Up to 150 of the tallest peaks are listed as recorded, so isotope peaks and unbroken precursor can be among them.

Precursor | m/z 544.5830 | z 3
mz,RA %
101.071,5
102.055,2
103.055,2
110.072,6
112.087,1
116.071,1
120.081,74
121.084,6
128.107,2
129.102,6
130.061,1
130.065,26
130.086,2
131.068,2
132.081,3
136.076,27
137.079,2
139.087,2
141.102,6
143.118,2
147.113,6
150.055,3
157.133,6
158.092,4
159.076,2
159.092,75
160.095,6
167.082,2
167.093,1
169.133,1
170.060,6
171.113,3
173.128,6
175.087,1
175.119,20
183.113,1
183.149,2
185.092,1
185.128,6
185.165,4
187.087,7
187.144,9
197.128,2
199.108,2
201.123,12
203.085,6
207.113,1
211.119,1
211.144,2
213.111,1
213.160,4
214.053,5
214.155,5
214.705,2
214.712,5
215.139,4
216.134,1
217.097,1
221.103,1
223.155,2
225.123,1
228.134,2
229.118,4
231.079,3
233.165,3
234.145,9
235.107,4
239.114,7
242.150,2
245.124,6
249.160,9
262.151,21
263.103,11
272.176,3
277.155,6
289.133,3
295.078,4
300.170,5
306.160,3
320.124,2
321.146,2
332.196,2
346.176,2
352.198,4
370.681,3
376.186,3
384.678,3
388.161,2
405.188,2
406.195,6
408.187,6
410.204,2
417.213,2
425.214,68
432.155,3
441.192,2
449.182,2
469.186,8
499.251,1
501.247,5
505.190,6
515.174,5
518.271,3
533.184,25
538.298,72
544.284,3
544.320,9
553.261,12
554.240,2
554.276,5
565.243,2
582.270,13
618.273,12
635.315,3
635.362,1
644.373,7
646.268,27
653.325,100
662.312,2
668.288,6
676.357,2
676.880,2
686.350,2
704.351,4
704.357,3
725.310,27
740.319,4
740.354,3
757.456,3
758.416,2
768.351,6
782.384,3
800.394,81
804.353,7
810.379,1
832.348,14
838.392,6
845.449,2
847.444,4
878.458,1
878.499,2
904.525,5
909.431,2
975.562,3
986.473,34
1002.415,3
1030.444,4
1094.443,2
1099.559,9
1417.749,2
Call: M(ox)M(ox)THLWFDLYSR
Estimated probability: 0.99
Modified residues: oxidation on M1 and oxidation on M2
Elemental formula: C74H106N18O20S2
Neutral mass: 1630.727 Da
Order not shown by the fragments: T3-H4
Labelled peaks: {"653.325": "y5", "800.394": "y6", "159.092": "immonium W", "120.081": "immonium F", "538.298": "y4", "425.214": "y3", "986.473": "y7", "136.076": "immonium Y", "646.268": "b5", "533.184": "b4", "262.151": "y2", "175.119": "y1", "832.348": "b6", "582.270": "b5-CH4SO", "201.123": "internal-DL-CO", "618.273": "a5", "263.103": "internal-FD", "1099.559": "y8", "249.160": "internal-LY-CO", "469.186": "b4-CH4SO", "239.114": "internal-TH", "804.353": "a6", "768.351": "b6-CH4SO", "110.072": "immonium H", "505.190": "a4", "245.124": "y2-NH3", "160.095": "immonium W 13C", "121.084": "immonium F 13C", "408.187": "y3-NH3", "277.155": "internal-LY", "515.174": "b4-H2O", "300.170": "internal-LW", "295.078": "b2", "235.107": "internal-FD-CO", "352.198": "internal-THL", "1030.444": "b8-CH4SO", "229.118": "internal-DL", "158.092": "y1-NH3", "272.176": "internal-LW-CO", "231.079": "b2-CH4SO", "635.315": "y5-H2O", "376.186": "internal-FDL", "782.384": "y6-H2O", "1094.443": "b8", "137.079": "immonium Y 13C", "449.182": "internal-WFD", "213.111": "y3²⁺", "221.103": "internal-TH-H2O", "211.119": "internal-TH-CO", "112.087": "immonium R-NH3"}

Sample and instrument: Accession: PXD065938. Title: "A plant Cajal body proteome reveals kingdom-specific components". The analysed material came from Nicotiana benthamiana. The sample: material: leaf; extract: streptavidin-enriched biotinylated proteins; treatment: biotin labelling; method: Q Exactive HF, top7; pooled peak list. Digestion: trypsin. Multiply charged fragments may be listed at their singly charged m/z, since the data were charge-deconvoluted.